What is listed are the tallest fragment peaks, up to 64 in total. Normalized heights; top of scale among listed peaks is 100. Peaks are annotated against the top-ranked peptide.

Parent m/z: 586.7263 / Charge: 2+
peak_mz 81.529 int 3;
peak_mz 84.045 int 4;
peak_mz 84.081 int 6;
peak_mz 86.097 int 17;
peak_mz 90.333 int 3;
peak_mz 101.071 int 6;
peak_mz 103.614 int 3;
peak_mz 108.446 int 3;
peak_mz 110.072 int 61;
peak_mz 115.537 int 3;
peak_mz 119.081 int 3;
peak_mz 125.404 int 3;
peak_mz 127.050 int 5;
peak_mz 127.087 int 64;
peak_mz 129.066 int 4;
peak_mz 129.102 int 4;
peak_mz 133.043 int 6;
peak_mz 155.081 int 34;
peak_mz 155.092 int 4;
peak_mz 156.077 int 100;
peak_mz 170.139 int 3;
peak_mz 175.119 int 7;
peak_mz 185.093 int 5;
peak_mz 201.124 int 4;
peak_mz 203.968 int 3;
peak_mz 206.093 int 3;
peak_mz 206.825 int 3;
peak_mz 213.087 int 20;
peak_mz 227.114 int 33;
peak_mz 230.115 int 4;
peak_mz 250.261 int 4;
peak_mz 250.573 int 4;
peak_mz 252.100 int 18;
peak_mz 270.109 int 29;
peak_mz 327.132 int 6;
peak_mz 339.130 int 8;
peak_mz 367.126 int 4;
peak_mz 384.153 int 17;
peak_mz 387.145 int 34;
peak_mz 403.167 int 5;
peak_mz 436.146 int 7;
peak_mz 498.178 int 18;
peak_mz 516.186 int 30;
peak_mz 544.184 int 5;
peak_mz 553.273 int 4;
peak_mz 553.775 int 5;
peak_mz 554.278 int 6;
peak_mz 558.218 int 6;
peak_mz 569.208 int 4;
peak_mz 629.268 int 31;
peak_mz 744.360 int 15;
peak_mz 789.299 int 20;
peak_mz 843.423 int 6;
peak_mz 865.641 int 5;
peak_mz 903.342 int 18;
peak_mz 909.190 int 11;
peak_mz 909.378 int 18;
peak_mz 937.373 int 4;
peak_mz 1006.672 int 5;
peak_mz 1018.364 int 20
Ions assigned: imm(L/I) (86.10), imm(H) (110.07), a2 (127.09), imm(C(cam)) (133.04), b2 (155.08), y1 (156.08), PD-CO internal (185.09), PD internal (213.09), y2 (227.11), b3-H2O (252.10), b3 (270.11), PDN internal (327.13), b4-NH3 (367.13), b4 (384.15), y3 (387.15), C(cam)IQ(deam) internal (403.17), y4-H2O (498.18), y4 (516.19), b5 (544.18), y9 2+ (558.22), y5 (629.27), y6 (789.30), y7 (903.34), y8 (1018.36)
Candidate: GPDNC(cam)IQ(deam)C(cam)AH (confident, 99%)
Molecular formula: C45H69N15O18S2 | Backbone bonds with an ion: 9 of 9 | Observed mass: 1171.438 Da | Residues whose order the peaks leave open: none

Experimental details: Origin (species): Homo sapiens. Method used for fragmentation: HCD.